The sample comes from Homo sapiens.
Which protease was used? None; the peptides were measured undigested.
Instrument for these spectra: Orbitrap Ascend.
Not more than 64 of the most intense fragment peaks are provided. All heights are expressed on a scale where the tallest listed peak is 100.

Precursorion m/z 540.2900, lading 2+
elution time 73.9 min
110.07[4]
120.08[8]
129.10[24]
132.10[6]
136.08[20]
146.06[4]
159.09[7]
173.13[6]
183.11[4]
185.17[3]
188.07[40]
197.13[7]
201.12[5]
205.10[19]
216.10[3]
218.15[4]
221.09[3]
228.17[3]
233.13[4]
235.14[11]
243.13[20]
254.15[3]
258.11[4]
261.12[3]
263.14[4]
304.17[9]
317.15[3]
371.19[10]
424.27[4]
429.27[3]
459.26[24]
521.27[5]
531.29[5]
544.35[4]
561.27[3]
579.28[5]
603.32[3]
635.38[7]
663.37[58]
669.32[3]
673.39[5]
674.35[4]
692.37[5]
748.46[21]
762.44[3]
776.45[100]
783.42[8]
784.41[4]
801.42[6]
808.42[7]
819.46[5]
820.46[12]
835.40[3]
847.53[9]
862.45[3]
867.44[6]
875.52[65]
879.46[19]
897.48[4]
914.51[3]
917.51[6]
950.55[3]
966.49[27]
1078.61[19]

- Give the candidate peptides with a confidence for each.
  ISASSLTSKW, 0.99

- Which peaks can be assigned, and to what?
  966.49,y9
879.46,y8
205.10,y1
159.09,immonium W
808.42,y7
173.13,a2
531.29,precursor-H2O(2+)
201.12,b2
521.27,y4
183.11,b2-H2O
254.15,b3-H2O